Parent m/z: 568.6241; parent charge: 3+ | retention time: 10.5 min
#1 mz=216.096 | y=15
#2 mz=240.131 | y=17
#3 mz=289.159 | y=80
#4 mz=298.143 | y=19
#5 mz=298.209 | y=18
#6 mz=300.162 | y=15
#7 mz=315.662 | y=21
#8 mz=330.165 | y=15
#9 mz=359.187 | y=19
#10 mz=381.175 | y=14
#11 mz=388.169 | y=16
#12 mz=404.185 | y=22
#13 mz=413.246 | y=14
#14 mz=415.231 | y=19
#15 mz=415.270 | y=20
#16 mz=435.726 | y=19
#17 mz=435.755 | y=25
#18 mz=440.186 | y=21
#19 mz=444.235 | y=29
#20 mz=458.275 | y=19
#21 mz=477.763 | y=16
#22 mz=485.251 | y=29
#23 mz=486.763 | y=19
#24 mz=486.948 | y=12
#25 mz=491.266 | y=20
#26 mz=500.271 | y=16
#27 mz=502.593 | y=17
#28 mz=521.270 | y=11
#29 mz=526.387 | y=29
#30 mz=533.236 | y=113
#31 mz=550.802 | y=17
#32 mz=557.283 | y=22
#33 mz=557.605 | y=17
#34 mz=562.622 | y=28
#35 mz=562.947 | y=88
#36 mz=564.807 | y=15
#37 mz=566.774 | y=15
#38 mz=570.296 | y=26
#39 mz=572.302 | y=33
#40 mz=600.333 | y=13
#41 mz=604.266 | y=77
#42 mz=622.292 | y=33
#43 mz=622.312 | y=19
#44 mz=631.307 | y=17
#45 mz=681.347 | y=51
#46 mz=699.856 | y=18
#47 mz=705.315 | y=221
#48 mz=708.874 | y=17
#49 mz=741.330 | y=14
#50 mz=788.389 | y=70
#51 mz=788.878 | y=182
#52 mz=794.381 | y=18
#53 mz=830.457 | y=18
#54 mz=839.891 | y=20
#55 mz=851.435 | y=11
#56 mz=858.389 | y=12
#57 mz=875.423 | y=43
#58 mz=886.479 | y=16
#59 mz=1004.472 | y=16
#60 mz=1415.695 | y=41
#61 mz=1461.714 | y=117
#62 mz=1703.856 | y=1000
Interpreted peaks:
289.16 y2 +NR
404.19 y3 +D
533.24 y4 +E
604.27 y5 +A
705.32 y6 +T
875.42 y8 +GL
1004.47 y9 +E
566.77 y10^2+ +K
631.31 y11^2+ +E
1461.71 y13 +TV
788.39 y14^2+ +N
572.30 b5
415.23 b7^2+ +KE
886.48 b8 +G
500.27 b9^2+ +L
550.80 b10^2+ +T
1415.70 b13 +AED
858.39 y8-17
622.29 y11-18^2+
491.27 b9-18^2+
562.62 p-18^3+
562.95 p-17^3+
1703.86 p
330.17 int. TVE
Ranked matches:
  KNTVEKEGLTAEDNR (99%)
Modified residues: none
Chemical formula: C69H118N22O28
Calculated mass: 1702.8486 Da
Precursor error: +1.1 ppm
Order not fixed by the main ion series: T3-V4, N14-R15

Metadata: Origin (species): Flavobacterium johnsoniae. Experimental condition: medium: CYE medium. Protein digestion was performed with trypsin. The spectra were recorded on timsTOF Pro.